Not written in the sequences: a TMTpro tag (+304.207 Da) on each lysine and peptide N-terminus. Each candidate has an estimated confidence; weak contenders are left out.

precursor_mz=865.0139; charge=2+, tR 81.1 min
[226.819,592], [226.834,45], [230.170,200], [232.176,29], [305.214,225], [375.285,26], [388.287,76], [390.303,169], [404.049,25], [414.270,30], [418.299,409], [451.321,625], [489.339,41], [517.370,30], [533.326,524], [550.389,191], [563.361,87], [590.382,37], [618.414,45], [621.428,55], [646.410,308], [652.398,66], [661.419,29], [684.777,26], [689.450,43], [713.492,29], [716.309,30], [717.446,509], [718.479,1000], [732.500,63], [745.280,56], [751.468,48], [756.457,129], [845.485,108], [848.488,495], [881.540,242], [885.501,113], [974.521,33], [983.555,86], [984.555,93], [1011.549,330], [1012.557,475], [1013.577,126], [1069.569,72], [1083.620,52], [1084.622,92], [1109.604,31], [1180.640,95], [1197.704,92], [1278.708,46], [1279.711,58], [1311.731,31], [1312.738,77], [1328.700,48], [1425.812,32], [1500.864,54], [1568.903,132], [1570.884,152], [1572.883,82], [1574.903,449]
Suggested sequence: IDLAMYPAVK (prob. 0.99)
Calculated mass: 1728.0141 Da; Precursor error: -0.5 ppm; Bonds covered: 9 of 9; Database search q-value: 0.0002; Residues whose order the peaks leave open: none
Fragment annotation:
451.321	y1
550.389	y2
621.428	y3
718.479	y4
881.540	y5
1083.620	y7
1311.731	y9
418.299	b1
533.326	b2
646.410	b3
717.446	b4
848.488	b5
1011.549	b6
1278.708	b9
390.303	a1
618.414	a3
689.450	a4
983.555	a6
305.214	cleaved tag
984.555	a6 iso1
1279.711	b9 iso1

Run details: Proteins were cut into peptides with trypsin. The instrument used was Orbitrap Fusion Lumos.